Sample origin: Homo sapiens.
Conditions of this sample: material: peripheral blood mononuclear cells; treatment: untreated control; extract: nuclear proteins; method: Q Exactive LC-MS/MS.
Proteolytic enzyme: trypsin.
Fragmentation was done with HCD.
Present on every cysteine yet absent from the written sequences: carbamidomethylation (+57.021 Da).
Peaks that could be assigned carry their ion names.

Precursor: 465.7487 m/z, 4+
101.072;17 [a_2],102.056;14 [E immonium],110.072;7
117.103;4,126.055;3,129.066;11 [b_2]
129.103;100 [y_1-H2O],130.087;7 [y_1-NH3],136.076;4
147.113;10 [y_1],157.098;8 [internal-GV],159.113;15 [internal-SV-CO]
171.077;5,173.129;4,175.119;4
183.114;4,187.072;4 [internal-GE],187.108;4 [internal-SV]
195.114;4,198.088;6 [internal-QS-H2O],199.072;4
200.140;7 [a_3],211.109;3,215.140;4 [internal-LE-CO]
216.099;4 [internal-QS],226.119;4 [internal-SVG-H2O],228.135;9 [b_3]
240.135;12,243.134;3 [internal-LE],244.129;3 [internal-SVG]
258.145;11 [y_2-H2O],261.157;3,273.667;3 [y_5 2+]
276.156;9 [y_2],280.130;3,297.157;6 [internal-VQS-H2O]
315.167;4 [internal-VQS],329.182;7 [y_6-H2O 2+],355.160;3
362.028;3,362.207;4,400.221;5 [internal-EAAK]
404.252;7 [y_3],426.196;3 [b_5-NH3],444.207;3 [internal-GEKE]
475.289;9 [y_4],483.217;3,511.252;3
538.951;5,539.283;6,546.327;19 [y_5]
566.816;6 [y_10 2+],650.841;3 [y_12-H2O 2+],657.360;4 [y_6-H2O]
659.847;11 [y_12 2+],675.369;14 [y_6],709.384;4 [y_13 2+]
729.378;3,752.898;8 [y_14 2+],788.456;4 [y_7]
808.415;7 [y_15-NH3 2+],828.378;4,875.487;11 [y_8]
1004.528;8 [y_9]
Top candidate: AGVQSVGEKESLEAAKEK
Confidence: confident, 99%
PTMs: none
Chemical formula: C78H134N22O30
Error: +1.1 ppm
Explained intensity: 80%
From protein: Zinc finger CCCH domain-containing protein 18 (ZC3H18, Q86VM9)
Order not fixed by the main ion series: A1-G2, G7-E8